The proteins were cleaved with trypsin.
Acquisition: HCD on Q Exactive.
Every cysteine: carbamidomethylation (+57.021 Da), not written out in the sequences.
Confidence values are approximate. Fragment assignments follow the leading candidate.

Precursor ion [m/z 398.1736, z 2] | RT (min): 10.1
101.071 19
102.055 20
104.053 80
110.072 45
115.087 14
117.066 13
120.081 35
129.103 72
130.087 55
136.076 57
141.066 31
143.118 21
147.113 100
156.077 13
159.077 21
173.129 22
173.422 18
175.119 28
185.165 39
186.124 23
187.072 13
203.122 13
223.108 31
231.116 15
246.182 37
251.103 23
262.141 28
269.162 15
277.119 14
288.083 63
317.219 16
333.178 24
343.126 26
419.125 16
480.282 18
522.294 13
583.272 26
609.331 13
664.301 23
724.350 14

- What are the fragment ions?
  147.113 = y1 | 246.182 = y2 | 664.301 = y6 | 419.125 = b4 | 129.103 = y1-H2O | 130.087 = y1-NH3 | 288.083 = internal-GDD | 104.053 = imm(M)

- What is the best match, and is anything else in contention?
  {"MGDDMVK": "95%"}

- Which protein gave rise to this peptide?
  Glyceraldehyde-3-phosphate dehydrogenase GAPA1, chloroplastic (GAPA1, P25856), residues 363 to 369 (other genes whose proteins hold it: 8).

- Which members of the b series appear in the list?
  b4.

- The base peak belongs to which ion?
  That peak, m/z 147.113, is y1: the last residue (K), charge 1+.